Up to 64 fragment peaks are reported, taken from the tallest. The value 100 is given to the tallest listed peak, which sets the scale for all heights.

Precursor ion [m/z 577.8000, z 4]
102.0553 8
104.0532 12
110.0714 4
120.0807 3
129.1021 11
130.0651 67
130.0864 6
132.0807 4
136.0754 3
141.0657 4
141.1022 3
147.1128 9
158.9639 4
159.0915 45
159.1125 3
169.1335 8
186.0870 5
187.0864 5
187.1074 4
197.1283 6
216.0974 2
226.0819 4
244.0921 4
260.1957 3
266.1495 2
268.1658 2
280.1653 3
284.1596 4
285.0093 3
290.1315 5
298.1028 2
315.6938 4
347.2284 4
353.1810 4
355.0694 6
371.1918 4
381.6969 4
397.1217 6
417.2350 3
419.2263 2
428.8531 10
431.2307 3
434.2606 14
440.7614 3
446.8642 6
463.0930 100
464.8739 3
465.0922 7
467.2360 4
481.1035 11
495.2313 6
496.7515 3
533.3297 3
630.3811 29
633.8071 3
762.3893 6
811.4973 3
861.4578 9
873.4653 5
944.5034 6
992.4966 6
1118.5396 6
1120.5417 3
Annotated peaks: 147.11 -> y1 | 260.20 -> y2 | 347.23 -> y3 | 434.26 -> y4 | 533.33 -> y5 | 630.38 -> y6 | 315.69 -> y6++ | 873.47 -> y8 | 944.50 -> y9 | 495.23 -> b4 | 762.39 -> b7 | 381.70 -> b7++ | 861.46 -> b8 | 431.23 -> b8++ | 992.50 -> b9 | 496.75 -> b9++ | 129.10 -> y1-H2O | 130.09 -> y1-NH3 | 417.24 -> y4-NH3 | 467.24 -> a4 | 266.15 -> int. PVS-H2O | 268.17 -> int. PAV | 284.16 -> int. PVS | 371.19 -> int. PVSS | 102.06 -> immonium E | 104.05 -> immonium M | 110.07 -> immonium H | 159.09 -> immonium W
Candidates:
* DKNHPAVVMWSVANEPVSSLK, 0.99
Chemical formula: C102H162N28O31S
Mass error: +1.2 ppm
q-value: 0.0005
Organism: Rattus norvegicus
Precursor neutral mass: 2307.171 Da
Order not shown by the fragments: D1-H4, P5-V7, W10-V12, N14-E15

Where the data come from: Sample from Rattus norvegicus. Enzyme used for proteolysis: trypsin.